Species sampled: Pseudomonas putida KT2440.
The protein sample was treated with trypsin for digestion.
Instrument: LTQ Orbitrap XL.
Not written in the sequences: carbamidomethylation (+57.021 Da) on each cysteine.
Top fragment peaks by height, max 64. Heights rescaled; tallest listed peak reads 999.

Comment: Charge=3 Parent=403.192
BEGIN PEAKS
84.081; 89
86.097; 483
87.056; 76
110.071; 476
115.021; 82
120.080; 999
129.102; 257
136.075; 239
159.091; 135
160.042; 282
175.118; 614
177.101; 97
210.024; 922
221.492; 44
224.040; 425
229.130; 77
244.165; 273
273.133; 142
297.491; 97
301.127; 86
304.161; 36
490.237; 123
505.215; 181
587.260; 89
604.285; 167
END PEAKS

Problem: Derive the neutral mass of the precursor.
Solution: Computed: 1206.554 Da. Method: (m/z − 1.00728) × 3.

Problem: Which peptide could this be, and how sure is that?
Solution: HYFGVNWER
Reliability: 0.99

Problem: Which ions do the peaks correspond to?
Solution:
- N immonium, 87.056
- H immonium, 110.071
- F immonium, 120.080
- Y immonium, 136.075
- W immonium, 159.091
- y1, 175.118
- a2, 273.133
- b2, 301.127
- y2, 304.161
- y3, 490.237
- b4, 505.215
- y4-NH3, 587.260
- b5, 604.285